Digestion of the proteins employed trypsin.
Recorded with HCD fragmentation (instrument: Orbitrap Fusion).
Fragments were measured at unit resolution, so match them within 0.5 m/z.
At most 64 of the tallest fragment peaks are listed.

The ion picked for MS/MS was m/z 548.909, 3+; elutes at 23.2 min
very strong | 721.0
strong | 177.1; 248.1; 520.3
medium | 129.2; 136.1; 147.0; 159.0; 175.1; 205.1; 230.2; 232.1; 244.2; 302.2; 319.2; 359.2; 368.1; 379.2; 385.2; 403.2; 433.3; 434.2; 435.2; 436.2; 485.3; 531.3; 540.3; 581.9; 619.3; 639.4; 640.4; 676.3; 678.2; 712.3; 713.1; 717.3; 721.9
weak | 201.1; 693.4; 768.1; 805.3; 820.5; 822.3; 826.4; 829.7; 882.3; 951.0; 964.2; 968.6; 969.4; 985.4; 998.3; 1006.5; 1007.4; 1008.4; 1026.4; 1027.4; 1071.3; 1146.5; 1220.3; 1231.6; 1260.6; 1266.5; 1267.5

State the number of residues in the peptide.
Length: 14 residues.

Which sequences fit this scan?
GFYDRENSGWNSGR (very high, 99%)

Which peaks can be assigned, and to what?
mz,ion
136.1,immonium Y
159.0,immonium W
175.1,y1
177.1,a2
205.1,b2
232.1,y2
302.2,y3-NH3
319.2,y3
368.1,b3
433.3,y4
434.2,y4 isotope
485.3,b8++
581.9,y10++
619.3,y5
639.4,y11++ or b5
676.3,y6
721.0,y12++
882.3,b7
969.4,b8
1006.5,y9
1007.4,y9 isotope
1008.4,b9-H2O
1026.4,b9

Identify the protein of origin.
Putative ATP-dependent RNA helicase an3 (an3, P24346), residues 94 to 107; the same sequence is also encoded elsewhere (other genes: 1).

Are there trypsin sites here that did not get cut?
The peptide has 1, after R5.

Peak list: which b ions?
b2, b3, b7, b8 and b9.

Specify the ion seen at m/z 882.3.
m/z 882.3 is due to b7, that is, the first 7 residues (GFYDREN), charge 1+.